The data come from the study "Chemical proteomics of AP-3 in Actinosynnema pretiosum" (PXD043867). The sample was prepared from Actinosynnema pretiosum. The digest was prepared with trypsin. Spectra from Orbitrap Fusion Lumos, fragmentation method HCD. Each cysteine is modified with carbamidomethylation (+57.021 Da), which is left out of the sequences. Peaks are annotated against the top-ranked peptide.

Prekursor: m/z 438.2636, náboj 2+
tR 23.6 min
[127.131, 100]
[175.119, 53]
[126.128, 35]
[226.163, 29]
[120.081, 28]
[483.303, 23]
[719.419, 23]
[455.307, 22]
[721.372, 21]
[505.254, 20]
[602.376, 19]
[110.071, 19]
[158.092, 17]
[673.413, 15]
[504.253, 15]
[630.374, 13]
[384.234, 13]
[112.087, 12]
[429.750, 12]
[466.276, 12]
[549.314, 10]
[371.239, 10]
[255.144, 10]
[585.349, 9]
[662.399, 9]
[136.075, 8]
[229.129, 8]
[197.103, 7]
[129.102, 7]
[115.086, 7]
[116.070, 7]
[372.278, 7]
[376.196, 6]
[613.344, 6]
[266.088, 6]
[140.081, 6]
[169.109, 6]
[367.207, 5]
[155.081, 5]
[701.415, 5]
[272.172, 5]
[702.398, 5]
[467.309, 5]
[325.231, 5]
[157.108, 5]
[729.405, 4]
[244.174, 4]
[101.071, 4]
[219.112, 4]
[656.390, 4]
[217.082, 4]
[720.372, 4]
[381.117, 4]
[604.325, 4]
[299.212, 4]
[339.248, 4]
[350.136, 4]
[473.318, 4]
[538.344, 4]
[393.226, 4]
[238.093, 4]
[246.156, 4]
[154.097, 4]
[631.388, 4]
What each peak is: 175.119 (y1 +R) | 246.156 (y2 +A) | 393.226 (y3 +F) | 549.314 (y5 +GV) | 662.399 (y6 +L) | 719.419 (y7 +G) | 384.234 (b4) | 483.303 (b5 +V) | 630.374 (b6 +F) | 701.415 (b7 +A) | 157.108 (y1-18) | 158.092 (y1-17) | 229.129 (y2-17) | 376.196 (y3-17) | 702.398 (y7-17) | 197.103 (b2-17) | 367.207 (b4-17) | 466.276 (b5-17) | 613.344 (b6-17) | 455.307 (a5) | 602.376 (a6) | 673.413 (a7) | 429.750 (p-17^2+) | 112.087 (imm. R-17) | 120.081 (imm. F)
Candidate peptides:
* RGLGVFAR (almost certain)
PTMs: none; Formula: C39H66N14O9; Error: -1.2 ppm; Share of listed intensity explained: 45%; Bond coverage: 7 of 7; Measured neutral mass: 874.513 Da